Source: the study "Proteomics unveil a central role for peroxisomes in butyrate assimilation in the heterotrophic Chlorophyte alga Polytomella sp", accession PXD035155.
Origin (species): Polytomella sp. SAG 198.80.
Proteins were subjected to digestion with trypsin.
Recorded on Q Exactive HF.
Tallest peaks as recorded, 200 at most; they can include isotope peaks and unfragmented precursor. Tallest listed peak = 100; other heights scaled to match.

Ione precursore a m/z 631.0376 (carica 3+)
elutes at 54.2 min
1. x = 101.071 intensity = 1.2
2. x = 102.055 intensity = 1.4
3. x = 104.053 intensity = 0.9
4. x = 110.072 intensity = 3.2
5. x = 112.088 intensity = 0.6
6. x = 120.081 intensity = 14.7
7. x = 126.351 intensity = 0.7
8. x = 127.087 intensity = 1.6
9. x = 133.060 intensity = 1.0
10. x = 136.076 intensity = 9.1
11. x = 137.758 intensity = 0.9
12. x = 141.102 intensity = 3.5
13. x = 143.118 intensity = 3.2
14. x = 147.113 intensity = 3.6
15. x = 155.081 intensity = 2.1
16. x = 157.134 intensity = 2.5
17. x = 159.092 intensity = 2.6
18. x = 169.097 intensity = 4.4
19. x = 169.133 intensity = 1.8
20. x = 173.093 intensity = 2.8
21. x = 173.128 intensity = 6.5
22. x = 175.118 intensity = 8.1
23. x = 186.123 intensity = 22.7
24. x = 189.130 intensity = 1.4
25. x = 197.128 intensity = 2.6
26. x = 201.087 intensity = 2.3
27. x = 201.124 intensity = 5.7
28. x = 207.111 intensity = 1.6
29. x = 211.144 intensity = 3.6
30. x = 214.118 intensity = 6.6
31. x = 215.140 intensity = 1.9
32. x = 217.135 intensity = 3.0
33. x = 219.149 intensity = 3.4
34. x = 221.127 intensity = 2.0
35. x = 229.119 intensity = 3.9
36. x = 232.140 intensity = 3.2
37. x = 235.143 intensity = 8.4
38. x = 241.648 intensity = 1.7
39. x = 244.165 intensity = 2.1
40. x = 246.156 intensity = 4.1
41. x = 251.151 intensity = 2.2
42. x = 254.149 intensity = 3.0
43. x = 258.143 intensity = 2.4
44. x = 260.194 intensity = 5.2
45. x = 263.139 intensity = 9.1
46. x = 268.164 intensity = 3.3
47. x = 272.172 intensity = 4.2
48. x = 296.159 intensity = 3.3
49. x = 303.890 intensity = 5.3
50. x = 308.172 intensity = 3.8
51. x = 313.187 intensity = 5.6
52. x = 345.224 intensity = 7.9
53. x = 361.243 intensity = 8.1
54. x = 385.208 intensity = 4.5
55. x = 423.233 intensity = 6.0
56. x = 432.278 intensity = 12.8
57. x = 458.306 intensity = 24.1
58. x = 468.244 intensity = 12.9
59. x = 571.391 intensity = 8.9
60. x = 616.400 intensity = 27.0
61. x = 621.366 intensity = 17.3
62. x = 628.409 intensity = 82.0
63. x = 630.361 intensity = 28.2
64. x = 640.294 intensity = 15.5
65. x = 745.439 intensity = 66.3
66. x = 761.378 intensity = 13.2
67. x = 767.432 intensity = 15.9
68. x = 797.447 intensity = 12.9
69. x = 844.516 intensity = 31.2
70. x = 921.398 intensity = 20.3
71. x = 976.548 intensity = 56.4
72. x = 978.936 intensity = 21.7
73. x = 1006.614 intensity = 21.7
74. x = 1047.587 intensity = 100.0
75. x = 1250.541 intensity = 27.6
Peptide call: SLIGHLLGGAGAVEAIATIK
Conf.: 99%
PTMs: none; Chemical formula: C85H147N23O25; Theoretical neutral mass: 1890.0938 Da; Mass error: -1.5 ppm; Share of listed intensity explained: 42%; Backbone bonds with an ion: 10 of 19; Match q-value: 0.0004; Precursor neutral mass: 1890.091 Da; Residues the ladder does not order: S1-L2, I3-L6, L7-G11, A15-I16
Assignments:
102.055 E immonium
110.072 H immonium
147.113 y1
173.128 a2
201.087 internal-EA
201.124 b2
229.119 internal-VE
260.194 y2
361.243 y3
385.208 internal-EAIA
432.278 y4
616.400 y6
621.366 b6
745.439 y7
844.516 y8
976.548 b11
1047.587 b12